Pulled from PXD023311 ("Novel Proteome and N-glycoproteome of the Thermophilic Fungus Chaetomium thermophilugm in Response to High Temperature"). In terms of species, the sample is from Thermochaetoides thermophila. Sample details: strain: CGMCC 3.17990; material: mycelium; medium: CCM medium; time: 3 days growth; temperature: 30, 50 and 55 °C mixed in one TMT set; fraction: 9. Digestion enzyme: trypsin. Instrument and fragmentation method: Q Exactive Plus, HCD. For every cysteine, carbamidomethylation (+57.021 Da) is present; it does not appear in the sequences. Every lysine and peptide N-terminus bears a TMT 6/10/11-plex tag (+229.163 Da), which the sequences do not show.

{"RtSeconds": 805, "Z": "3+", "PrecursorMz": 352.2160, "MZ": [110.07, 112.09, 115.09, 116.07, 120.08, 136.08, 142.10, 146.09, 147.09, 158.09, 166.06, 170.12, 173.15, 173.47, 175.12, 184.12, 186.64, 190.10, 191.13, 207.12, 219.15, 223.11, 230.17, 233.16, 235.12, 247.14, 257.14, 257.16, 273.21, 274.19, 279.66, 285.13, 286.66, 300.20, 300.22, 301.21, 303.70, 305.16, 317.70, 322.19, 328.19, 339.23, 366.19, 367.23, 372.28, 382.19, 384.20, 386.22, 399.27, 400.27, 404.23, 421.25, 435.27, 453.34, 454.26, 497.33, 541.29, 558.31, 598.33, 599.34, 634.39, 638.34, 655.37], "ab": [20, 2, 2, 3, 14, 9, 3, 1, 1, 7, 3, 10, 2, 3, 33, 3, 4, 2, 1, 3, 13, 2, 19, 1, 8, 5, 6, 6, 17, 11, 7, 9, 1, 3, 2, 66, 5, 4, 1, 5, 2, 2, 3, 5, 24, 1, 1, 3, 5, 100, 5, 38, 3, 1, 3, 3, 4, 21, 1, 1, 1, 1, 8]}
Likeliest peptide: AVPHFVR
Posterior probability: 99%
Mods: only the fixed ones
Precursor error: -2.3 ppm
Explained intensity: 82%
Backbone bonds with an ion: 6 of 6
Protein: Clavaminate synthase-like protein (CTHT_0054980, G0SBW0)
Residues: 327-333
Taxon: Chaetomium thermophilum
Residues the ladder does not order: none
Peak assignments:
| m/z | ion |
|---|---|
| 110.07 | imm. H |
| 112.09 | imm. R-NH3 |
| 120.08 | imm. F |
| 158.09 | y1-NH3 |
| 175.12 | y1 |
| 207.12 | internal PH-CO |
| 219.15 | internal FV-CO |
| 230.17 | cleaved tag |
| 235.12 | internal PH |
| 247.14 | internal FV |
| 257.14 | internal HF-CO |
| 257.16 | y2-NH3 |
| 273.21 | a1 |
| 274.19 | y2 |
| 279.66 | y4(2+) |
| 285.13 | internal HF |
| 301.21 | b1 |
| 317.70 | b4(2+) |
| 328.19 | y5(2+) |
| 372.28 | a2 |
| 382.19 | internal PHF |
| 384.20 | internal HFV |
| 400.27 | b2 |
| 404.23 | y3-NH3 |
| 421.25 | y3 |
| 497.33 | b3 |
| 541.29 | y4-NH3 |
| 558.31 | y4 |
| 634.39 | b4 |
| 638.34 | y5-NH3 |
| 655.37 | y5 |